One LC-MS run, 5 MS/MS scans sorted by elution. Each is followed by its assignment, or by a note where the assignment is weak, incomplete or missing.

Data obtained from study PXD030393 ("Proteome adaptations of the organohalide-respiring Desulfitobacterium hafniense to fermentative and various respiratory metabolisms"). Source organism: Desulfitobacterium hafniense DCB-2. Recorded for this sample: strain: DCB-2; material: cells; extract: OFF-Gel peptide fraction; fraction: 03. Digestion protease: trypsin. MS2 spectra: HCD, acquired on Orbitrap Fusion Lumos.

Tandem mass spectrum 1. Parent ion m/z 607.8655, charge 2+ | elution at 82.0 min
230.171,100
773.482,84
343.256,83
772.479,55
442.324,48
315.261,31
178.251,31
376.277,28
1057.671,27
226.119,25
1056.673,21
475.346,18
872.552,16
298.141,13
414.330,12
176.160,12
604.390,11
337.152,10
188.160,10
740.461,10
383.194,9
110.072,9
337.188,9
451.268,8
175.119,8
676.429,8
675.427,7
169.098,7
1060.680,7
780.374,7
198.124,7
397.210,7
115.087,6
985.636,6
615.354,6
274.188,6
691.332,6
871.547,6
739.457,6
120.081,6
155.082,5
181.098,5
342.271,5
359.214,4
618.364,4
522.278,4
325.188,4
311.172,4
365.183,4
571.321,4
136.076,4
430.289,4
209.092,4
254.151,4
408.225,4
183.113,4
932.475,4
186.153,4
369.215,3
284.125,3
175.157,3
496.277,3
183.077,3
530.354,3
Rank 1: no peptide assigned

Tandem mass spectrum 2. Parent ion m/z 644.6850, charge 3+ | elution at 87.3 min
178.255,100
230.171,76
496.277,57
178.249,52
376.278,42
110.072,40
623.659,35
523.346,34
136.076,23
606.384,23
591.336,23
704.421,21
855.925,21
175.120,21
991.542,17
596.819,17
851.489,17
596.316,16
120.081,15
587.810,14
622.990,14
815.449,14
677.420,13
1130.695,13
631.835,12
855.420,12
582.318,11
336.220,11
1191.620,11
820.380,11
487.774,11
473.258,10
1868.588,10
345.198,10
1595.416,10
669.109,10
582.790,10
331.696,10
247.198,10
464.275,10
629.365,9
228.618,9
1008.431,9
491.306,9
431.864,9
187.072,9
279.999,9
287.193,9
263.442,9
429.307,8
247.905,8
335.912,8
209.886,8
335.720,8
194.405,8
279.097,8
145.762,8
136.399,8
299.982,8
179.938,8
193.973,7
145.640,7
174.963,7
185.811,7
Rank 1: [+229.1629]-RFELTDAEAM[+15.9949]FK[+229.1629]
Certainty: probable, 85%
Lower-ranked matches: none close
Mass error: +5.3 ppm
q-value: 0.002
Protein: GCN5-related N-acetyltransferase (Dhaf_1259, B8G1A1)
Peaks accounted for:
178.255,100 "?"
230.171,76 "intact tag"
496.277,57 "b6(2+)"
178.249,52 "?"
376.278,42 "y1"
110.072,40 "?"
623.659,35 "?"
523.346,34 "y2"
136.076,23 "?"
606.384,23 "y3-CH4SO"
591.336,23 "?"
704.421,21 "?"
855.925,21 "?"
175.120,21 "?"
991.542,17 "b6"
596.819,17 "b8(2+) isotope"
851.489,17 "?"
596.316,16 "b8(2+)"
120.081,15 "immonium F"
587.810,14 "?"
622.990,14 "?"
815.449,14 "?"
677.420,13 "y4-CH4SO"
1130.695,13 "?"
631.835,12 "b9(2+)"
855.420,12 "?"
582.318,11 "?"
336.220,11 "?"
1191.620,11 "b8"
820.380,11 "?"
487.774,11 "?"
473.258,10 "?"
1868.588,10 "?"
345.198,10 "?"
1595.416,10 "?"
669.109,10 "?"
582.790,10 "?"
331.696,10 "b3(2+)"
247.198,10 "?"
464.275,10 "?"
629.365,9 "?"
228.618,9 "?"
1008.431,9 "?"
491.306,9 "?"
431.864,9 "?"
187.072,9 "?"
279.999,9 "?"
287.193,9 "?"
263.442,9 "?"
429.307,8 "?"
247.905,8 "?"
335.912,8 "?"
209.886,8 "?"
335.720,8 "?"
194.405,8 "?"
279.097,8 "?"
145.762,8 "?"
136.399,8 "?"
299.982,8 "?"
179.938,8 "?"
193.973,7 "?"
145.640,7 "?"
174.963,7 "?"
185.811,7 "?"

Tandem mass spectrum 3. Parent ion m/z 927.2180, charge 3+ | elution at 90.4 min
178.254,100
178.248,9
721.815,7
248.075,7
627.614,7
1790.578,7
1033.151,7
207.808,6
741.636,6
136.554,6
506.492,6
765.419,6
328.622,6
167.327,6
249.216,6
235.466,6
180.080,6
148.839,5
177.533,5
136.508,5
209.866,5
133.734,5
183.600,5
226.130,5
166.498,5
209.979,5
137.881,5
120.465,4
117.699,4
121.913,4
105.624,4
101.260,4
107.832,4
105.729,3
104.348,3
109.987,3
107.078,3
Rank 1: no reliable match

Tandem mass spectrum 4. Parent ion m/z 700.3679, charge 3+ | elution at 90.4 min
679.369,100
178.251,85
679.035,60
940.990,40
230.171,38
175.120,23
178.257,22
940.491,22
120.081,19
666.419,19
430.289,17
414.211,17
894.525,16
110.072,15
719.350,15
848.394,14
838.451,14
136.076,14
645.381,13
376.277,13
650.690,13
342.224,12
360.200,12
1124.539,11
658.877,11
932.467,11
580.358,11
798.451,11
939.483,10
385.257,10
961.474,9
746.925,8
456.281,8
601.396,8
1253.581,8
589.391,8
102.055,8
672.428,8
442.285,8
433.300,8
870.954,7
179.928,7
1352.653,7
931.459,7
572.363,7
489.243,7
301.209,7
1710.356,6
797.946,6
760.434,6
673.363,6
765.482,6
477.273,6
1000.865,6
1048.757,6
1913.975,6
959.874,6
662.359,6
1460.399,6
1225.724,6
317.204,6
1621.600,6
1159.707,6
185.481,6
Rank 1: [+229.1629]-SLPRVEYIEM[+15.9949]FEANR
Certainty: probable, 95%
Lower-ranked matches: none close
Mass error: +4.7 ppm
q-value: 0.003
Protein: Glycolate oxidase iron-sulfur subunit (Dhaf_4384, B8FVI7)
Peaks accounted for:
679.369,100 "prec-CH4SO(3+) isotope"
178.251,85 "?"
679.035,60 "prec-CH4SO(3+)"
940.990,40 "?"
230.171,38 "intact tag"
175.120,23 "y1"
178.257,22 "?"
940.491,22 "?"
120.081,19 "immonium F"
666.419,19 "b4-NH3"
430.289,17 "b2"
414.211,17 "?"
894.525,16 "b6-NH3"
110.072,15 "?"
719.350,15 "y6-CH4SO"
848.394,14 "y7-CH4SO"
838.451,14 "?"
136.076,14 "immonium Y"
645.381,13 "?"
376.277,13 "?"
650.690,13 "?"
342.224,12 "b4(2+)"
360.200,12 "y3"
1124.539,11 "y9-CH4SO"
658.877,11 "b9(2+)"
932.467,11 "?"
580.358,11 "?"
798.451,11 "?"
939.483,10 "?"
385.257,10 "?"
961.474,9 "y8-CH4SO"
746.925,8 "?"
456.281,8 "b6(2+)"
601.396,8 "?"
1253.581,8 "y10-CH4SO"
589.391,8 "?"
102.055,8 "immonium E"
672.428,8 "?"
442.285,8 "?"
433.300,8 "?"
870.954,7 "?"
179.928,7 "?"
1352.653,7 "y11-CH4SO"
931.459,7 "?"
572.363,7 "?"
489.243,7 "y4"
301.209,7 "?"
1710.356,6 "?"
797.946,6 "?"
760.434,6 "?"
673.363,6 "?"
765.482,6 "b5-NH3"
477.273,6 "?"
1000.865,6 "?"
1048.757,6 "?"
1913.975,6 "?"
959.874,6 "?"
662.359,6 "?"
1460.399,6 "?"
1225.724,6 "?"
317.204,6 "b1"
1621.600,6 "?"
1159.707,6 "?"
185.481,6 "?"

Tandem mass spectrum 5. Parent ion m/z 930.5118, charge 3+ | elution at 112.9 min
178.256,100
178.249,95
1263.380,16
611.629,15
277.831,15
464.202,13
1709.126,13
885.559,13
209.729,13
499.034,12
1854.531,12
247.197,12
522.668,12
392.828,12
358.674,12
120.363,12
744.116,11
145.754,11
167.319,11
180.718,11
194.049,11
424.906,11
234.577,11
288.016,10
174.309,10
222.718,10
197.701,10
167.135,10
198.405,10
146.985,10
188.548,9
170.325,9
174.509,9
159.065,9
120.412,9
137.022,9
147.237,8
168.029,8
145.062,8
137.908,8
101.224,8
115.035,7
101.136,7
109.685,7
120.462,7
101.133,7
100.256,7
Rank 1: no confident match